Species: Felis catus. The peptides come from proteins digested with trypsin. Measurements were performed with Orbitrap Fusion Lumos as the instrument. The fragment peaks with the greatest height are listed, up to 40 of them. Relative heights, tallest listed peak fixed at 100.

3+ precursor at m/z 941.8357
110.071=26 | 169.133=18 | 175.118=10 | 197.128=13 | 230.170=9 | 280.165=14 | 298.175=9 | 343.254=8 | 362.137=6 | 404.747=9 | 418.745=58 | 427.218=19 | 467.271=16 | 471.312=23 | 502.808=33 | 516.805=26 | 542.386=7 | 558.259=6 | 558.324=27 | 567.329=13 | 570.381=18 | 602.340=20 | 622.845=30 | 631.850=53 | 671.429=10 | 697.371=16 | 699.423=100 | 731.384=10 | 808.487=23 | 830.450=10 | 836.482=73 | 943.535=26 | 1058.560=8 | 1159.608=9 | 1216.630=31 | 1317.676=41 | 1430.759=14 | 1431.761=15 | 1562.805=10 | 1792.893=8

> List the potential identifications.
#1 [TMT6plex]-LQVEHPVTEMITGTDLVEWQLR, very strong

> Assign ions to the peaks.
110.07 is imm. H | 169.13 is internal PV-CO | 175.12 is y1 | 197.13 is internal PV | 230.17 is tag ion | 280.17 is internal PVT-H2O | 298.18 is internal PVT | 343.25 is b1 | 362.14 is internal TEM | 418.75 is b5++ | 427.22 is internal PVTE | 467.27 is b6++ | 471.31 is b2 | 516.81 is b7++ | 542.39 is a3 | 558.26 is internal PVTEM | 558.32 is b8-H2O++ | 567.33 is b8++ | 570.38 is b3 | 602.34 is y4 | 622.85 is b9-H2O++ | 631.85 is b9++ | 671.43 is a4 | 697.37 is b10++ | 699.42 is b4 | 731.38 is y5 | 808.49 is a5 | 830.45 is y6 | 836.48 is b5 | 943.54 is y7 | 1058.56 is y8 | 1159.61 is y9 | 1216.63 is y10 | 1317.68 is y11 | 1430.76 is y12 | 1431.76 is y12 M+1

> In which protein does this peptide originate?
Methylcrotonoyl-CoA carboxylase 1 (MCCC1, A0ABI7YYC7), residues 340 to 361.

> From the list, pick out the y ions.
y1, y4, y5, y6, y7, y8, y9, y10, y11 and y12.